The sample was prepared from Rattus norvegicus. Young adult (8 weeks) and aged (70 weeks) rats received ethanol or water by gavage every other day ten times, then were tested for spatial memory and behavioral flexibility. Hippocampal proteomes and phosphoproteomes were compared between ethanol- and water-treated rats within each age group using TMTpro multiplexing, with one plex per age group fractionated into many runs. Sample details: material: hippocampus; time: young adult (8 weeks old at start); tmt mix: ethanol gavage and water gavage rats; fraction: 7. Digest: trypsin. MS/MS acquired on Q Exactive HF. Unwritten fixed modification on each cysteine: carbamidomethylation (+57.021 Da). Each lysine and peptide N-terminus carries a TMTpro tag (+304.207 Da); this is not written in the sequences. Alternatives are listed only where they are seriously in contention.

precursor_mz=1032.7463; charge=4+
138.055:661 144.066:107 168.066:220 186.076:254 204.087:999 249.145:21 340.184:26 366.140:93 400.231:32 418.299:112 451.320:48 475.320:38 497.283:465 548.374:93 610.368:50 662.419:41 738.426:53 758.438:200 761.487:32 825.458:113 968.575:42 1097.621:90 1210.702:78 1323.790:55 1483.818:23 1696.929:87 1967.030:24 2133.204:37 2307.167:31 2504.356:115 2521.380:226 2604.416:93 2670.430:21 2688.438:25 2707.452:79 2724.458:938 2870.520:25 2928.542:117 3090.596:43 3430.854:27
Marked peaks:
- 138.055: HexNAc fragment oxonium
- 144.066: HexNAc fragment oxonium
- 168.066: HexNAc-2H2O oxonium
- 186.076: HexNAc-H2O oxonium
- 204.087: HexNAc oxonium
- 249.145: y5(2+)
- 366.140: HexHexNAc oxonium
- 400.231: y4
- 418.299: b1
- 475.320: b2
- 497.283: y5
- 610.368: y6
- 738.426: y8
- 758.438: b5
- 825.458: y9
- 968.575: b7
- 1097.621: b8
- 1210.702: b9
- 1323.790: b10
- 1483.818: b11
- 1696.929: b13
- 2521.380: Y0
- 2724.458: Y1
- 2870.520: Y1+Fuc
Call: IGPGEPLELLCN(HexNAc4Hex4Fuc1)VSGALPPAGR 90%
Formula: C167[13C]7H288N32[15N]2O77S; Calculated monoisotopic mass: 4126.9562 Da; Precursor error: -0.0 ppm; Cleavages seen: 13 of 21; Source protein: Immunoglobulin superfamily member 8 (Igsf8, A0A8I6ANQ3); Location: 364-385; Neutral mass: 4126.956 Da; Order not fixed by the main ion series: P3-E5, P6-L7, N12-V13, G15-A16, P19-R22